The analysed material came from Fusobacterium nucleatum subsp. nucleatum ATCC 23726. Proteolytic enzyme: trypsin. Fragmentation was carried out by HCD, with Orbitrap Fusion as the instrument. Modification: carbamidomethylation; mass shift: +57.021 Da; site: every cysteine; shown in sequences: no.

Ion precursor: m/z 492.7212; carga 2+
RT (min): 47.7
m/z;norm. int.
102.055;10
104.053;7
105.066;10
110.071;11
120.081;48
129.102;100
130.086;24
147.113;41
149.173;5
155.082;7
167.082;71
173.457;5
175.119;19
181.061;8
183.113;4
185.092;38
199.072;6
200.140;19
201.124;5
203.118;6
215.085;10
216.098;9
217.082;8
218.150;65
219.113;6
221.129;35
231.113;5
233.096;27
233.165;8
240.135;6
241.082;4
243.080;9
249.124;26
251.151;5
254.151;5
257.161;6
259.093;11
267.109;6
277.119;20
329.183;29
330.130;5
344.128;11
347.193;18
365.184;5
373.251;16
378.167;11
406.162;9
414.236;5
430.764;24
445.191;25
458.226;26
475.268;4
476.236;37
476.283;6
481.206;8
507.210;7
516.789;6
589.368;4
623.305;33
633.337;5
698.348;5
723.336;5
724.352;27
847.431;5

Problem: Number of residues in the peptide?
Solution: The peptide is 8 residues long.

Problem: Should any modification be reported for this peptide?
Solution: No.

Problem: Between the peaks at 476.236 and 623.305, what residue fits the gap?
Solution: The gap amounts to 147.069; the matching residue is phenylalanine (F) at residue mass 147.068.

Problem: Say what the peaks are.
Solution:
147.113 y1
218.150 y2
347.193 y3
476.236 y4
623.305 y5
724.352 y6
129.102 y1-H2O
130.086 y1-NH3
200.140 y2-H2O
201.124 y2-NH3
329.183 y3-H2O
458.226 y4-H2O
243.080 b2-H2O
344.128 b3-H2O
102.055 a1
233.096 a2
330.130 internal EEA
378.167 internal TFE
406.162 internal FEE
507.210 internal TFEE
104.053 immonium M
120.081 immonium F

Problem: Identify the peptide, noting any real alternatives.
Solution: EMTFEEAK, 99%

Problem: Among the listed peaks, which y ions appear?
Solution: y1, y2, y3, y4, y5 and y6.